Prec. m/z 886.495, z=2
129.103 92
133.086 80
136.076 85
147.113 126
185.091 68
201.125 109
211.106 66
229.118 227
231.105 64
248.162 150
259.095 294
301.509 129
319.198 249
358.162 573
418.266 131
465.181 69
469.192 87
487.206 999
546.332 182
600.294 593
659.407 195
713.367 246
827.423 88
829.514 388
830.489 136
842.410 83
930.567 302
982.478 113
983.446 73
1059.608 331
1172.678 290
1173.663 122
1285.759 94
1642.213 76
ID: (fo)-TVEELLETGLIQVATK (confidence 90%)
Mods: formylation on the N-terminus; Formula: C78H134N18O28; Monoisotopic mass: 1770.9615 Da; Matched intensity: 86%; Bond coverage: 13 of 15; From protein: Kinectin (KTN1, Q86UP2)
Interpreted peaks: [(147.113, "y1 +K"), (248.162, "y2 +T"), (319.198, "y3 +A"), (418.266, "y4 +V"), (546.332, "y5 +Q"), (659.407, "y6 +I"), (829.514, "y8 +GL"), (930.567, "y9 +T"), (1059.608, "y10 +E"), (1172.678, "y11 +L"), (1285.759, "y12 +L"), (229.118, "b2 +(fo)-TV"), (358.162, "b3 +E"), (487.206, "b4 +E"), (600.294, "b5 +L"), (713.367, "b6 +L"), (842.410, "b7 +E"), (129.103, "y1-H2O"), (211.106, "b2-H2O"), (469.192, "b4-H2O"), (982.478, "b9-H2O"), (201.125, "a2"), (259.095, "internal EE")]

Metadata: Sample origin: Homo sapiens. Experimental condition: material: kidney biopsy, formalin-fixed paraffin-embedded; clinical group: focal segmental glomerulosclerosis (children). The digesting enzyme was trypsin. Peptides were fragmented with HCD and the spectra were recorded on Q Exactive HF.